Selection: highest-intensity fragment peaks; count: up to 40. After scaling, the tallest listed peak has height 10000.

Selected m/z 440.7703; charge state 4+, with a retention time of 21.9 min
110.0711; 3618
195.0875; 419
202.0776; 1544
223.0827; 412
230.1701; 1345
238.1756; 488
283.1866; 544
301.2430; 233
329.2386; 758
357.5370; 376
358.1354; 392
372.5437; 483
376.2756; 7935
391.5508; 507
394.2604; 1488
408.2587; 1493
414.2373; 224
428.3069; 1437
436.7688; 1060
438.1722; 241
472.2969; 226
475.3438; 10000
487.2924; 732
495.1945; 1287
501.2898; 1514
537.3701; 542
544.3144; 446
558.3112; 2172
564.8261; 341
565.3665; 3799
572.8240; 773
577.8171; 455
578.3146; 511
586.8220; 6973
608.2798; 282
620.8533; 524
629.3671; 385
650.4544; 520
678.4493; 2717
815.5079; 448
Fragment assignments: y1 +K[TMT6plex] at 376.2756, y2 +V at 475.3438, y2 2+ at 238.1756, b1 +[TMT6plex]-V at 329.2386, b2 +V at 428.3069, b3 +H at 565.3665, b3 2+ at 283.1866, b4 +I at 678.4493, b5 +H at 815.5079, b5 2+ at 408.2587, b6 2+ +G at 436.7688, b7 2+ +E at 501.2898, b8 2+ +N at 558.3112, b8 3+ at 372.5437, b9 2+ +G at 586.8220, b9 3+ at 391.5508, b9-H2O 2+ at 577.8171, b9-NH3 2+ at 578.3146, a1 at 301.2430, a3 at 537.3701, a4 at 650.4544, HG internal at 195.0875, GENG internal at 358.1354, HGEN internal at 438.1722, immonium H at 110.0711, tag ion at 230.1701
Shortlist: {"[TMT6plex]-VVHIHGENGIVK[TMT6plex]": "near certain, 99%"}
Modifications: a TMT 6/10/11-plex tag on the N-terminus and a TMT 6/10/11-plex tag on K12 | Molecular formula: C74[13C]8H136N20[15N]2O20 | Error: +0.6 ppm | Cleavages seen: 11 of 11 | Measured neutral mass: 1759.052 Da | Residues the ladder does not order: none

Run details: Species sampled: Chryseobacterium sp. P567. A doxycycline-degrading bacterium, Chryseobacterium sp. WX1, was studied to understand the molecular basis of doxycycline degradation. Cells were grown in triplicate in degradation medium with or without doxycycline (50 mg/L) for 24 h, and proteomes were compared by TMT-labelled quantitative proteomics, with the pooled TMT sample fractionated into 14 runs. Sample details: strain: WX1; material: cells; time: 24 h; medium: doxycycline degradation medium. Protease: trypsin. Fragmentation by HCD; spectra measured on Orbitrap Exploris 480.